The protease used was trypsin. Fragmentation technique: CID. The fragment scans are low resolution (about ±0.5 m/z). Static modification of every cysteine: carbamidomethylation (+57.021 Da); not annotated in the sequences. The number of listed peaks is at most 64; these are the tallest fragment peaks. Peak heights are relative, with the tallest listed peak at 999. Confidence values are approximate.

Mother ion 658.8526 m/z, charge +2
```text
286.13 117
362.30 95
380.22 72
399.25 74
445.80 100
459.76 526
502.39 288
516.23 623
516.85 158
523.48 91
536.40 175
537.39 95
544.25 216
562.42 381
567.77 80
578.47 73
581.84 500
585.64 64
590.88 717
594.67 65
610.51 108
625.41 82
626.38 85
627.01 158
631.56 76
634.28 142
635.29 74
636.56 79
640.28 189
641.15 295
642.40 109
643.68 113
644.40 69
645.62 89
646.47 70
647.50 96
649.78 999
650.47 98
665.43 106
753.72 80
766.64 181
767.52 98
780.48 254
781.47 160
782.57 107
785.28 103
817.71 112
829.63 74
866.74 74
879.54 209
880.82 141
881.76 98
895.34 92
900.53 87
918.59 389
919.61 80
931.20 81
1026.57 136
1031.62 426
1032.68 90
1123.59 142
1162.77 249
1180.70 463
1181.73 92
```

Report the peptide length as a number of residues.
11 amino acid residues.

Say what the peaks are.
m/z 286.13: y_2 +MK[Label:13C(6)15N(2)]
m/z 399.25: y_3 +L
m/z 536.40: y_4 +H
m/z 665.43: y_5 +E
m/z 780.48: y_6 +D
m/z 879.54: y_7 +V
m/z 1026.57: y_8 +F
m/z 1123.59: y_9 +P
m/z 562.42: y_9 2+
m/z 1180.70: y_10 +G
m/z 590.88: y_10 2+
m/z 918.59: b_8
m/z 459.76: b_8 2+
m/z 1031.62: b_9 +L
m/z 900.53: b_8-H2O
m/z 581.84: b_10 2+ or y_10-H2O 2+
m/z 649.78: precursor-H2O 2+
m/z 919.61: b_8 isotope
m/z 1032.68: b_9 isotope
m/z 1181.73: y_10 isotope

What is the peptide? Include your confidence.
  K[Label:13C(6)15N(2)]GPFVDEHLMK[Label:13C(6)15N(2)]	firm, 99%

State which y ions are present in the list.
y2, y3, y4, y5, y6, y7, y8, y9 and y10.

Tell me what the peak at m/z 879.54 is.
m/z: 879.54 | Ion: y_7 | Description: the last 7 residues (VDEHLMK), charge 1+